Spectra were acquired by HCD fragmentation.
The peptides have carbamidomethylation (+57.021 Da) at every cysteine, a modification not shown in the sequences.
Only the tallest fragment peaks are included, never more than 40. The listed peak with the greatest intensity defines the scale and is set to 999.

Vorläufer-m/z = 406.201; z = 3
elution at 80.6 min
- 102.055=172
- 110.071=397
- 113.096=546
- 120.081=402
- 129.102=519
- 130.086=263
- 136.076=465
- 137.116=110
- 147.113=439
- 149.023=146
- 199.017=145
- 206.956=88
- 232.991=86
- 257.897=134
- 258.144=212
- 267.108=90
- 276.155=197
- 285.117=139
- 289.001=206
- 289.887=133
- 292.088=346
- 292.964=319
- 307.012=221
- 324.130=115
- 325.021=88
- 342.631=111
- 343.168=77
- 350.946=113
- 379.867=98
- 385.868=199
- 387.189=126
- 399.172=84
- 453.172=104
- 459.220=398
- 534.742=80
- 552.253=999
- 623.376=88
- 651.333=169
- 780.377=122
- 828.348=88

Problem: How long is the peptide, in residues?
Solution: Number of residues: 10.

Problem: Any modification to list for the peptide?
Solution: Modifications to report: none.

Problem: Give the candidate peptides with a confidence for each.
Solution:
- LGEHEFVEEK | firm

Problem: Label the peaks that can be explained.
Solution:
102.055 imm. E
110.071 imm. H
120.081 imm. F
129.102 y1-H2O
130.086 y1-NH3
147.113 y1
258.144 y2-H2O
267.108 EH internal
276.155 y2
324.130 GEH internal
387.189 y3-H2O
453.172 GEHE internal
459.220 y7^2
552.253 y9^2
651.333 y5
780.377 y6